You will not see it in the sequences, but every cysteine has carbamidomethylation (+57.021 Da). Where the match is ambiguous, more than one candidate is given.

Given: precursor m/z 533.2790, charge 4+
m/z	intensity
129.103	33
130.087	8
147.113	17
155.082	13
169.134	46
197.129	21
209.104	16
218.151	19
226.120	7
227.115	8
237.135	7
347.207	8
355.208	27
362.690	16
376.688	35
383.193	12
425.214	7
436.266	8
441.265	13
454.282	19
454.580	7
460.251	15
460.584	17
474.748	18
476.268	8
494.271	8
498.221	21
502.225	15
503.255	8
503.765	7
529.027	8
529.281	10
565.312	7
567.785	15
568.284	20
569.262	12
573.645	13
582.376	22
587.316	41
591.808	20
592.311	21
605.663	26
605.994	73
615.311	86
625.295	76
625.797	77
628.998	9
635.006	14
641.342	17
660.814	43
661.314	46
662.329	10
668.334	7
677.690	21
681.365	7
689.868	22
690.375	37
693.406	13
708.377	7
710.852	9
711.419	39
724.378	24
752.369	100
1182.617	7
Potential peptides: {"REESLHPVGEDAVEKVHAK": 0.99}
Mods: none; Formula: C91H148N28O31; Calculated mass: 2129.0865 Da; Cleavages seen: 15 of 18; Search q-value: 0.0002; Precursor neutral mass: 2129.087 Da; Order taken from the database: R1-S4
Annotated peaks:
ion	m/z
y1	147.113
y2	218.151
y3	355.208
y4	454.282
y5	582.376
y6	711.419
y8(2+)	441.265
y11	1182.617
y11(2+)	591.808
y12(2+)	641.342
y13(2+)	689.868
y13(3+)	460.251
b4	502.225
b5	615.311
b6	752.369
b6(2+)	376.688
b7(2+)	425.214
b8(2+)	474.748
b9(2+)	503.255
b10(2+)	567.785
b11(2+)	625.295
b12(2+)	660.814
y1-H2O	129.103
y1-NH3	130.087
y4-H2O	436.266
y6-H2O	693.406
y6-H2O(2+)	347.207
y13-NH3(2+)	681.365
a5	587.316
a6	724.378
parent-NH3(4+)	529.027
internal-PV-CO	169.134
internal-PV	197.129
internal-HA	209.104
internal-VH	237.135
internal-PVGE	383.193
internal-EKVH	494.271
internal-PVGED	498.221
internal-PVGEDA	569.262
y13(3+) 13C	460.584
b9(2+) 13C	503.765
parent-NH3(4+) 13C	529.281
b10(2+) 13C	568.284
y11(2+) 13C	592.311
b11(2+) 13C	625.797
b12(2+) 13C	661.314
y13(2+) 13C	690.375

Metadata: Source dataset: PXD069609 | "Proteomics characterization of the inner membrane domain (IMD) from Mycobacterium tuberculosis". The sample was taken from Mycobacterium tuberculosis TBR27. Sample details: material: inner membrane domain fraction; medium: Middlebrook 7H9 with OADC. Digestion protease: trypsin. For these measurements the instrument was Q Exactive.